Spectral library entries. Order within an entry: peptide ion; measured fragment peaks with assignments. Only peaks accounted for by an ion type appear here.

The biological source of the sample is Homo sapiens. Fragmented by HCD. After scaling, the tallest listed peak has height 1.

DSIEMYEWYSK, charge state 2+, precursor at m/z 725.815
[129.103, 0.720] "y1-H2O"
[130.087, 0.214] "y1-NH3"
[136.076, 1.000] "immonium Y"
[147.113, 0.390] "y1"
[159.092, 0.254] "immonium W"
[173.129, 0.130] "internal SI-CO"
[175.072, 0.109] "a2"
[185.056, 0.109] "b2-H2O"
[201.124, 0.120] "internal SI"
[203.067, 0.302] "b2"
[215.139, 0.352] "internal IE-CO"
[216.136, 0.127] "y2-H2O"
[234.146, 0.593] "y2"
[243.134, 0.395] "internal IE"
[293.113, 0.130] "internal YE"
[298.142, 0.965] "b3-H2O"
[312.157, 0.133] "internal SIE-H2O"
[316.153, 0.089] "b3"
[330.167, 0.091] "internal SIE"
[397.209, 0.387] "y3"
[424.154, 0.145] "internal EMY"
[479.194, 0.138] "internal YEW"
[583.290, 0.639] "y4"
[610.240, 0.086] "internal MYEW"
[694.325, 0.125] "y5-H2O"
[712.334, 0.123] "y5"
[875.403, 0.510] "y6"
[1006.428, 0.735] "y7"
[1117.481, 0.093] "y8-H2O"
[1135.482, 0.309] "y8"
Match probability: 0.99

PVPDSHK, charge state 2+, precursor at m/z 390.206
[110.072, 0.049] "immonium H"
[129.103, 0.044] "y1-H2O"
[130.086, 0.030] "y1-NH3"
[147.114, 0.041] "y1"
[169.134, 0.939] "a2"
[197.104, 0.017] "internal SH-CO"
[197.129, 0.305] "b2"
[225.099, 0.070] "internal SH"
[266.161, 0.036] "y2-H2O"
[283.143, 0.039] "y5-H2O(2+)"
[284.172, 0.052] "y2"
[292.146, 0.082] "y5(2+)"
[353.193, 0.039] "y3-H2O"
[371.204, 0.176] "y3"
[437.178, 0.145] "internal PDSH"
[486.232, 0.026] "y4"
[565.274, 0.154] "y5-H2O"
[583.285, 1.000] "y5"
[682.354, 0.051] "y6"
Match probability: 0.99

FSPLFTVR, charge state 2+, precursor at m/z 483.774
[120.082, 0.336] "immonium F"
[157.098, 0.016] "internal SP-CO"
[158.093, 0.022] "y1-NH3"
[167.082, 0.018] "internal SP-H2O"
[173.129, 0.017] "internal TV-CO"
[175.120, 0.139] "y1"
[183.150, 0.483] "internal PL-CO"
[185.093, 0.012] "internal SP"
[201.125, 0.018] "internal TV"
[207.114, 0.265] "a2"
[211.145, 0.193] "internal PL"
[233.165, 0.018] "internal LF-CO"
[235.109, 0.067] "b2"
[257.162, 0.041] "y2-NH3"
[261.161, 0.011] "internal LF"
[274.188, 0.027] "y2"
[280.167, 0.014] "internal SPL-H2O"
[298.178, 0.011] "internal SPL"
[314.151, 0.012] "b3-H2O"
[357.719, 0.011] "y6-H2O(2+)"
[358.212, 0.055] "y3-NH3"
[366.725, 0.153] "y6(2+)"
[375.236, 0.150] "y3"
[504.295, 0.063] "y4-H2O"
[505.281, 0.054] "y4-NH3"
[522.306, 1.000] "y4"
[617.378, 0.012] "y5-H2O"
[618.365, 0.013] "y5-NH3"
[635.390, 0.473] "y5"
[714.434, 0.019] "y6-H2O"
[715.419, 0.030] "y6-NH3"
[732.443, 0.511] "y6"
[819.477, 0.044] "y7"
Match probability: 0.99

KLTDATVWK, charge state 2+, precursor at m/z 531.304
[129.103, 1.000] "y1-H2O"
[130.087, 0.096] "y1-NH3"
[147.113, 0.242] "y1"
[159.092, 0.142] "immonium W"
[215.140, 0.018] "internal LT"
[224.175, 0.025] "b2-H2O"
[225.160, 0.064] "b2-NH3"
[242.187, 0.156] "b2"
[315.182, 0.027] "y2-H2O"
[316.164, 0.021] "y2-NH3"
[333.193, 0.335] "y2"
[343.235, 0.022] "b3"
[432.260, 0.057] "y3"
[458.262, 0.129] "b4"
[522.301, 0.271] "p-H2O(2+)"
[522.793, 0.968] "p-NH3(2+)"
[529.301, 0.016] "b5"
[604.347, 0.243] "y5"
[630.344, 0.028] "b6"
[711.407, 0.079] "b7-H2O"
[719.375, 0.143] "y6"
[729.417, 0.215] "b7"
[820.421, 0.993] "y7"
[897.480, 0.052] "b8-H2O"
[915.495, 0.217] "b8"
[933.506, 0.709] "y8"
Match probability: 0.99

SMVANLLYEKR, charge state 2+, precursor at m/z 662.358
[136.076, 0.093] "immonium Y"
[143.118, 0.077] "internal VA-CO"
[171.113, 0.067] "internal VA"
[175.119, 0.302] "y1"
[186.088, 0.066] "internal AN"
[191.085, 0.673] "a2"
[199.181, 0.182] "internal LL-CO"
[200.140, 0.072] "internal NL-CO"
[219.080, 1.000] "b2"
[227.176, 0.106] "internal LL"
[228.135, 0.097] "internal NL"
[285.156, 0.096] "internal VAN"
[299.172, 0.071] "internal ANL"
[303.214, 0.329] "y2"
[318.149, 0.418] "b3"
[341.219, 0.027] "internal NLL"
[389.182, 0.078] "b4"
[432.256, 0.137] "y3"
[468.273, 0.077] "y7(2+)"
[486.205, 0.047] "b5-NH3"
[503.790, 0.169] "y8(2+)"
[553.324, 0.202] "y9(2+)"
[595.321, 0.429] "y4"
[599.287, 0.043] "b6-NH3"
[616.315, 0.097] "b6"
[653.853, 0.054] "p-NH3(2+)"
[691.376, 0.048] "y5-NH3"
[708.406, 0.726] "y5"
[821.490, 0.290] "y6"
[918.511, 0.117] "y7-NH3"
[935.533, 0.572] "y7"
[989.539, 0.239] "y8-NH3"
[1006.570, 0.962] "y8"
[1088.607, 0.098] "y9-NH3"
[1105.640, 0.349] "y9"
Match probability: 0.99

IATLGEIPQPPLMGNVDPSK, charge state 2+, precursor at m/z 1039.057
[147.113, 0.023] "y1"
[171.113, 0.017] "internal LG"
[185.128, 0.025] "b2"
[215.138, 0.023] "internal TL"
[226.118, 0.077] "internal PQ"
[268.165, 0.124] "b3-H2O"
[286.176, 0.068] "b3"
[300.157, 0.137] "internal LGE"
[331.196, 0.122] "y3"
[339.201, 0.020] "internal IPQ"
[381.248, 0.063] "b4-H2O"
[401.202, 0.066] "internal TLGE"
[413.236, 0.065] "internal LGEI"
[438.271, 0.024] "b5-H2O"
[446.222, 0.023] "y4"
[557.331, 0.053] "a6"
[567.312, 0.293] "b6-H2O"
[577.797, 0.083] "y11(2+)"
[585.325, 0.270] "b6"
[659.338, 0.016] "y6"
[664.348, 0.023] "internal PQPPLM"
[670.408, 0.051] "a7"
[680.394, 0.140] "b7-H2O"
[690.350, 0.029] "y13(2+)"
[698.411, 0.144] "b7"
[716.353, 0.057] "y7"
[847.395, 0.026] "y8"
[1057.525, 0.049] "y10"
[1154.586, 0.605] "y11"
[1265.630, 0.026] "y12-NH3"
[1362.678, 0.028] "y13-NH3"
[1379.697, 1.000] "y13"
[1492.791, 0.093] "y14"
[1678.855, 0.053] "y16"
Match probability: 0.99